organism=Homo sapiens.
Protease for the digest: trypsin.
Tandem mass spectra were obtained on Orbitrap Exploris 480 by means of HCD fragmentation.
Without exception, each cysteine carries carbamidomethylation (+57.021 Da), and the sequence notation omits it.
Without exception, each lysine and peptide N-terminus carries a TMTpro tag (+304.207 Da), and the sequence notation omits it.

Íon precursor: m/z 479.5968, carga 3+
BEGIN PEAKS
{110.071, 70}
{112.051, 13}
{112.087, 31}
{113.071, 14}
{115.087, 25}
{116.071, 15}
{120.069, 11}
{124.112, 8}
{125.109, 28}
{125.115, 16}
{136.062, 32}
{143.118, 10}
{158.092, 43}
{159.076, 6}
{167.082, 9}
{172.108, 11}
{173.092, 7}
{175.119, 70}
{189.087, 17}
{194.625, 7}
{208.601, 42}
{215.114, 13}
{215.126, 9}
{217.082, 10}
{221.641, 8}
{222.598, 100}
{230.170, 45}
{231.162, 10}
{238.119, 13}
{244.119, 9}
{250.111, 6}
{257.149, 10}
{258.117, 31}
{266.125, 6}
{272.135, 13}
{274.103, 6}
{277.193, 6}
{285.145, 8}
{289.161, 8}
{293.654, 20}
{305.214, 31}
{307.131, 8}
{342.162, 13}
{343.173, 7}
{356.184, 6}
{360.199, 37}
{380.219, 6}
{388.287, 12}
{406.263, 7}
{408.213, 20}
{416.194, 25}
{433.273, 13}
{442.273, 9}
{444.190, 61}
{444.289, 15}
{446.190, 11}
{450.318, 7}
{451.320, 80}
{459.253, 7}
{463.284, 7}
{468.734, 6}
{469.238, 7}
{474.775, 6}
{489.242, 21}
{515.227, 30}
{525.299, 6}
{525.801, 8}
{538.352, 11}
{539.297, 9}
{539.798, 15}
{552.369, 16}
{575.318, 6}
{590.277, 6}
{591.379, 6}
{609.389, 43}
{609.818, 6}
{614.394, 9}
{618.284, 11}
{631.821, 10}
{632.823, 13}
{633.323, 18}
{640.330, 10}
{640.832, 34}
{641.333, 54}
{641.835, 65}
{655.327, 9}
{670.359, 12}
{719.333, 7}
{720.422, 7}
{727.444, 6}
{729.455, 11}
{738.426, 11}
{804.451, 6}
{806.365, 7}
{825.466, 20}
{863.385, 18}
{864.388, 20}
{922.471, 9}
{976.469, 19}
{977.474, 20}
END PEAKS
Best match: RLGSTEEAGGR (prob. 0.99)
PTMs: only the fixed ones; Theoretical neutral mass: 1435.7704 Da; Mass error: -1.3 ppm; Organism: Homo sapiens; Precursor neutral mass: 1435.769 Da; Stretches of unproven order: none
Fragment annotation: 112.087 = Imm-R-NH3; 158.092 = y1-NH3; 175.119 = y1; 215.114 = y2-NH3; 231.162 = b1++; 272.135 = y3-NH3; 289.161 = y3; 305.214 = whole tag; 343.173 = y4-NH3; 360.199 = y4; 474.775 = b6++; 489.242 = y5; 539.297 = b7++; 614.394 = b3-NH3; 618.284 = y6; 719.333 = y7; 806.365 = y8; 863.385 = y9; 864.388 = y9 13C; 976.469 = y10; 977.474 = y10 13C